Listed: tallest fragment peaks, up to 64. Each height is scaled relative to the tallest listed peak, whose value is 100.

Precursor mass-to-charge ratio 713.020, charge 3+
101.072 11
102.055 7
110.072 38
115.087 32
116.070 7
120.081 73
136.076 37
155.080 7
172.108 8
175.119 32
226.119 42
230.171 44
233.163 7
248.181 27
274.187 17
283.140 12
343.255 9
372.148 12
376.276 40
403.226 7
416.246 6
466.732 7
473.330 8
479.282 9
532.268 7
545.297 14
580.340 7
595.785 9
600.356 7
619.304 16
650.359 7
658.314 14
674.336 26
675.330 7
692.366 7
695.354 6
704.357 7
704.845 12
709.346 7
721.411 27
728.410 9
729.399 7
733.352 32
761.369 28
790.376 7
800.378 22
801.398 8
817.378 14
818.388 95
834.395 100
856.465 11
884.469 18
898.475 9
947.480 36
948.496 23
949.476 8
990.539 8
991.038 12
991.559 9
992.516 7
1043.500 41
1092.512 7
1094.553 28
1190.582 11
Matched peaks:
Q immonium 101.072
E immonium 102.055
F immonium 120.081
internal-GP 155.080
y1 175.119
internal-PQ 226.119
whole tag 230.171
y2 274.187
internal-GPQ 283.140
y3 403.226
b1 416.246
y4 532.268
b2 545.297
y5 619.304
b3 674.336
y6 733.352
b4 761.369
b5-18 800.378
y7-17 817.378
b5 818.388
y7 834.395
y8 947.480
b7 1043.500
y9 1094.553
b8 1190.582
Candidate peptides:
1. (+229.16)-WEESGPQFITNSEEVR [99%]
Explained intensity: 59%
Bond coverage: 14 of 15
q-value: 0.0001
From protein: Mitotic spindle assembly checkpoint protein MAD2A (Mad2l1, A6KF36)
Protein positions: 167-182
Protein's organism: Rattus norvegicus

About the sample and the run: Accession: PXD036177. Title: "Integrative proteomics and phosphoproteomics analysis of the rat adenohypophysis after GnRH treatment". This sample is of Rattus norvegicus origin. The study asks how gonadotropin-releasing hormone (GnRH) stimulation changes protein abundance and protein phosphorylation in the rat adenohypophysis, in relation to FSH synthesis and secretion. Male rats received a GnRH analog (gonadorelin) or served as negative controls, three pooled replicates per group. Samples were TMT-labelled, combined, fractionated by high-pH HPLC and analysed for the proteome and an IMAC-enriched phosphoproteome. Sample details: material: adenohypophysis; multiplexed conditions: negative control and GnRH (gonadorelin) treated. The protease here was trypsin. Setup: Q Exactive HF, HCD.